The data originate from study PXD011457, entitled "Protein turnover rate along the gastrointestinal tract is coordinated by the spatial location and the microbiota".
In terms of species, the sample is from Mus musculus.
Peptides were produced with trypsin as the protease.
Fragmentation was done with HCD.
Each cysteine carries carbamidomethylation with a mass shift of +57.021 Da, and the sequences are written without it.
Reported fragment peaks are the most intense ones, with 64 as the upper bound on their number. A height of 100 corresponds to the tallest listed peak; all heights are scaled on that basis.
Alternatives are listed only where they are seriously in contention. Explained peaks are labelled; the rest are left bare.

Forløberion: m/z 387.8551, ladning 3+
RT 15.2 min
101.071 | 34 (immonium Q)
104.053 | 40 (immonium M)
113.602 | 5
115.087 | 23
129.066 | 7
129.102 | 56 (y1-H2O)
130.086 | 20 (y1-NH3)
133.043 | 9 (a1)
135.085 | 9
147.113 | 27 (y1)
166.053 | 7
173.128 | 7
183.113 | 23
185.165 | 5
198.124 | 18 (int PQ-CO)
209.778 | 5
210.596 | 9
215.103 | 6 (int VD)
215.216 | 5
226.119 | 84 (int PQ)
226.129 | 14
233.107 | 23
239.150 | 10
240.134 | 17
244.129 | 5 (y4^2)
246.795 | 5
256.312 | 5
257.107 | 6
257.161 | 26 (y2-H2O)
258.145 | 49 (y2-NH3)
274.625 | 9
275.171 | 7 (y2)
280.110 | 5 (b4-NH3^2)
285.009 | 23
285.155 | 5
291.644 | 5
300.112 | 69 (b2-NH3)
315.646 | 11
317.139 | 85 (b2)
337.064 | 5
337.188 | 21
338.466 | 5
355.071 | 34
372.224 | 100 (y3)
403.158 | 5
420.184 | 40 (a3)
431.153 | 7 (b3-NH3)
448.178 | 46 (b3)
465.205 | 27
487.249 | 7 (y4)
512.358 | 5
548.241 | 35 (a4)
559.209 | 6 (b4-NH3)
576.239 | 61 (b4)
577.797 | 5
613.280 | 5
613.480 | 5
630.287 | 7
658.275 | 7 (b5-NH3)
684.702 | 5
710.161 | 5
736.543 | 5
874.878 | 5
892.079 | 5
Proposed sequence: CRMQVDPQK
Conf.: confident, 99%
Formula: C46H80N16O15S2
Bonds covered: 7 of 8
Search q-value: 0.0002
From protein: Solute carrier family 25 member 3 (Slc25a3, Q8VEM8)
Species: Mus musculus
Precursor neutral mass: 1160.543 Da
Order taken from the database: C1-R2